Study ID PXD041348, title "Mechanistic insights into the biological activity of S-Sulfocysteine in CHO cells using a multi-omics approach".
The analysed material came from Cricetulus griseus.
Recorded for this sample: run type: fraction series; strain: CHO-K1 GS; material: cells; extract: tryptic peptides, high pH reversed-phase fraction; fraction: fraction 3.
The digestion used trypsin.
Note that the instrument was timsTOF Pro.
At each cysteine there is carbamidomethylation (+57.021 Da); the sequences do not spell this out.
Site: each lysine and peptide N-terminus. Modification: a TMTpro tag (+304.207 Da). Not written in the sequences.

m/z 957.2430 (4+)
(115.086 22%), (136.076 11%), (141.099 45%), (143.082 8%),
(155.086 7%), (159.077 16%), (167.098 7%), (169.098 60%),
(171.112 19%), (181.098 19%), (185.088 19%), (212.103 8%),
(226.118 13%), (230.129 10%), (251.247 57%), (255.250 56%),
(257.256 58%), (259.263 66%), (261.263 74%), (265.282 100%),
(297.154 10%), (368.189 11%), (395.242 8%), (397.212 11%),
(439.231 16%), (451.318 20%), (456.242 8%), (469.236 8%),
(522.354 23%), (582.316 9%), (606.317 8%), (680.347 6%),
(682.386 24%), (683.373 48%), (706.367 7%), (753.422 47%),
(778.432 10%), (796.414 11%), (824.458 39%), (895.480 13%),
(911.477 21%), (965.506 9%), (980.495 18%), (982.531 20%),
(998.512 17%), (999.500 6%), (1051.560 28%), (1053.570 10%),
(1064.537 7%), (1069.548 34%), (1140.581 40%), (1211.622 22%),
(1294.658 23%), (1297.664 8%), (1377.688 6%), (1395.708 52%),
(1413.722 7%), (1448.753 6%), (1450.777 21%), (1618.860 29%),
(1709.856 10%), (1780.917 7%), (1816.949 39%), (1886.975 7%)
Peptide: NYTLDSAAATTPQAAASAPTPAPAASAASAAACAK - high, 99%
Error: -1.9 ppm; Share of listed intensity explained: 54%; Backbone bonds with an ion: 21 of 34; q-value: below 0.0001; Organism: Cricetulus griseus; Observed mass: 3824.943 Da; Residues the ladder does not order: N1-Y2, L4-D5, P12-A14, A16-A18, P19-T20, P21-A22, P23-A25, S26-A27, S29-A30
Peak identities: 115.086 = int AA-CO | 136.076 = Imm-Y | 143.082 = int AA | 159.077 = int SA | 169.098 = int AP | 226.118 = int PQ | 297.154 = int PQA | 368.189 = int PQAA | 439.231 = int PQAAA | 451.318 = y(1) | 469.236 = int PAASAA | 522.354 = y(2) | 582.316 = b(2) | 606.317 = y(10)^2+ | 682.386 = y(3) | 683.373 = b(3) | 753.422 = y(4) | 778.432 = b(4)-H2O | 824.458 = y(5) | 911.477 = b(5) | 965.506 = y(7)-NH3 | 980.495 = b(6)-H2O | 982.531 = y(7) | 998.512 = b(6) | 1053.570 = y(8) | 1069.548 = b(7) | 1140.581 = b(8) | 1211.622 = b(9) | 1294.658 = b(10)-H2O | 1395.708 = b(11)-H2O | 1413.722 = b(11) | 1450.777 = y(13) | 1618.860 = y(15) | 1709.856 = b(14) | 1780.917 = b(15) | 1816.949 = y(17)